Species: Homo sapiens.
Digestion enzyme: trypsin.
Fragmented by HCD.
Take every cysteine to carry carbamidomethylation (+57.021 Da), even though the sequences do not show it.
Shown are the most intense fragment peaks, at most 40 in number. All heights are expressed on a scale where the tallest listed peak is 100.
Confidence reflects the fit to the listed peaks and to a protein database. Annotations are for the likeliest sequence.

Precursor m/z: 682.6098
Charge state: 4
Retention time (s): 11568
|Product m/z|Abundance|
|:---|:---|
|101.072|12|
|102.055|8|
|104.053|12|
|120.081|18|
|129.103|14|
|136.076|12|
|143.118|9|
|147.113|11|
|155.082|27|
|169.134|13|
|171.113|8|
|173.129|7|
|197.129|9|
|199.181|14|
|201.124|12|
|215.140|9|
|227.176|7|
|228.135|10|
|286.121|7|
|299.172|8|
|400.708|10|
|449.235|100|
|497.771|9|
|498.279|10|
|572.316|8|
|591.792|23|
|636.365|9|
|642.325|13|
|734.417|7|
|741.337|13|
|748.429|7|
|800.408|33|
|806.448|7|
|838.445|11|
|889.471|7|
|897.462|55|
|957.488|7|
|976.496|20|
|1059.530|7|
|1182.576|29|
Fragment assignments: {"101.072": "imm. Q", "104.053": "imm. M", "143.118": "a2", "155.082": "int. GP", "169.134": "int. PV-CO", "171.113": "b2", "197.129": "int. PV", "228.135": "int. VQ", "286.121": "int. PGM", "299.172": "b3", "400.708": "y7^2", "449.235": "y8^2", "572.316": "y5", "591.792": "y11^2", "642.325": "b8", "800.408": "y7", "838.445": "b10", "897.462": "y8", "1182.576": "y11"}
Match: AVQGGGATPVVGAVQGPVPGMPPMTQAPR [0.90]
Mods: none
Formula: C118H195N35O35S2
Cleavages seen: 8 of 28
Protein: U1 small nuclear ribonucleoprotein A (SNRPA, P09012)
Location: 124-152
Species: Homo sapiens
Precursor neutral mass: 2726.410 Da